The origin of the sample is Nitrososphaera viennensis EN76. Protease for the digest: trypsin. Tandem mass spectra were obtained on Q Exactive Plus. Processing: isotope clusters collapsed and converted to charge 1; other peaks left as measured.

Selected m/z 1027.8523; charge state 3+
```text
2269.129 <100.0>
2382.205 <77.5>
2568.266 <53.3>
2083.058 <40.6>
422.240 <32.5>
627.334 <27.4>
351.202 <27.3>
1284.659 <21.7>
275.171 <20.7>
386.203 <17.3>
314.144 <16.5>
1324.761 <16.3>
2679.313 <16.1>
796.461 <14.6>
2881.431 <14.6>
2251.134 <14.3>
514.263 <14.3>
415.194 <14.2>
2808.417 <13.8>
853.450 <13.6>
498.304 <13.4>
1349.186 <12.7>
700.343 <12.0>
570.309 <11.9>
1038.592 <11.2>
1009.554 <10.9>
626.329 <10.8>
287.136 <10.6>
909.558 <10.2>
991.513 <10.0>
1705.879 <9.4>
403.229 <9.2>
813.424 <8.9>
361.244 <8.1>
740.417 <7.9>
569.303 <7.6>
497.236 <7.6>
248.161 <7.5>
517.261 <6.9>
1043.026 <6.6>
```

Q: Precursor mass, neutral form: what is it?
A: The neutral mass is 3080.535 Da, from (m/z − 1.00728) × 3.

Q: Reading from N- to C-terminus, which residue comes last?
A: Lysine (K)

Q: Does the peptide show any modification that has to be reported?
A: No, none to report.

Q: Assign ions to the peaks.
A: y2 +TK (248.161), y3 +L (361.244), y4 +H (498.304), y7 +GQL (796.461), y8 +I (909.558), y9 +E (1038.592), y12 +GTK (1324.761), y15 +HED (1705.879), y15^2 (853.450), y17^2 +FE (991.513), y18 +T (2083.058), y19 +W (2269.129), y20 +L (2382.205), y21 +W (2568.266), y21^2 (1284.659), y24 +GQQ (2881.431), b4 (386.203), b5 +Q (514.263), b6 +W (700.343), b7 +L (813.424), y19-18 (2251.134), y22-17 (2679.313), b5-17 (497.236), TGQ internal (287.136), GQQ internal (314.144), TGQQ internal (415.194)

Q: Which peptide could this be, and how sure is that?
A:
1) VTGQQWLWTFEHEDGTKEIGQLHLTK (secure)

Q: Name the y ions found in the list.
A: y2, y3, y4, y7, y8, y9, y12, y15, y17, y18, y19, y20, y21 and y24.

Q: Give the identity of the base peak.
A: The ion y19 accounts for m/z 2269.129: the last 19 residues (WTFEHEDGTKEIGQLHLTK), charge 1+.

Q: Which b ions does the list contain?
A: b4, b5, b6 and b7.

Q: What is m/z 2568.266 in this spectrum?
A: Peak m/z 2568.266 -> y21: the last 21 residues (WLWTFEHEDGTKEIGQLHLTK), charge 1+.